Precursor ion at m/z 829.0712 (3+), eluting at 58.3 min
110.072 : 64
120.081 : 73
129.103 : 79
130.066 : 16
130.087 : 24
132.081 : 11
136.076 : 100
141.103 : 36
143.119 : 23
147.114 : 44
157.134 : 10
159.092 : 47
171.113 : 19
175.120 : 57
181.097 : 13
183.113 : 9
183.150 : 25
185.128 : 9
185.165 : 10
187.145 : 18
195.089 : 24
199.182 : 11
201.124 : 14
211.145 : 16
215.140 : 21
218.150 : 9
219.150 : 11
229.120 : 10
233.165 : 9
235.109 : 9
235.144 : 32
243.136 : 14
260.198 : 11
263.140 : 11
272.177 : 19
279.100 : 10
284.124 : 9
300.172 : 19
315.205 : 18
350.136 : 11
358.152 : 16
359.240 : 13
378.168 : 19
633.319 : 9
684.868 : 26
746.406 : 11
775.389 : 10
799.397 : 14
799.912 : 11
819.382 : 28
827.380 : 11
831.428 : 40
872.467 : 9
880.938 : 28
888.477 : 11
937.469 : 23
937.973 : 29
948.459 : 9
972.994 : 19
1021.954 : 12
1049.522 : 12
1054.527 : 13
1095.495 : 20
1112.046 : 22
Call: VYDYALYNDLGNPDLREDLAR
ID confidence: fairly confident
Other possibilities: none in contention
Calculated mass: 2484.1921 Da; Bonds covered: 9 of 20; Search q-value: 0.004
Assigned peaks:
110.072 : 64 "unassigned"
120.081 : 73 "unassigned"
129.103 : 79 "unassigned"
130.066 : 16 "unassigned"
130.087 : 24 "unassigned"
132.081 : 11 "unassigned"
136.076 : 100 "immonium Y"
141.103 : 36 "unassigned"
143.119 : 23 "unassigned"
147.114 : 44 "unassigned"
157.134 : 10 "unassigned"
159.092 : 47 "unassigned"
171.113 : 19 "unassigned"
175.120 : 57 "y1"
181.097 : 13 "unassigned"
183.113 : 9 "unassigned"
183.150 : 25 "unassigned"
185.128 : 9 "unassigned"
185.165 : 10 "unassigned"
187.145 : 18 "unassigned"
195.089 : 24 "unassigned"
199.182 : 11 "unassigned"
201.124 : 14 "unassigned"
211.145 : 16 "unassigned"
215.140 : 21 "unassigned"
218.150 : 9 "unassigned"
219.150 : 11 "unassigned"
229.120 : 10 "y4-NH3²⁺"
233.165 : 9 "unassigned"
235.109 : 9 "unassigned"
235.144 : 32 "a2"
243.136 : 14 "unassigned"
260.198 : 11 "unassigned"
263.140 : 11 "b2"
272.177 : 19 "unassigned"
279.100 : 10 "unassigned"
284.124 : 9 "unassigned"
300.172 : 19 "unassigned"
315.205 : 18 "unassigned"
350.136 : 11 "internal DYA"
358.152 : 16 "unassigned"
359.240 : 13 "y3"
378.168 : 19 "b3"
633.319 : 9 "unassigned"
684.868 : 26 "y12²⁺"
746.406 : 11 "unassigned"
775.389 : 10 "unassigned"
799.397 : 14 "y14²⁺"
799.912 : 11 "unassigned"
819.382 : 28 "unassigned"
827.380 : 11 "unassigned"
831.428 : 40 "unassigned"
872.467 : 9 "unassigned"
880.938 : 28 "y15²⁺"
888.477 : 11 "unassigned"
937.469 : 23 "y16²⁺"
937.973 : 29 "y16²⁺ M+1"
948.459 : 9 "unassigned"
972.994 : 19 "y17²⁺"
1021.954 : 12 "unassigned"
1049.522 : 12 "unassigned"
1054.527 : 13 "y18²⁺"
1095.495 : 20 "unassigned"
1112.046 : 22 "y19²⁺"

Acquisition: The digest was prepared with trypsin. Fragmentation | HCD.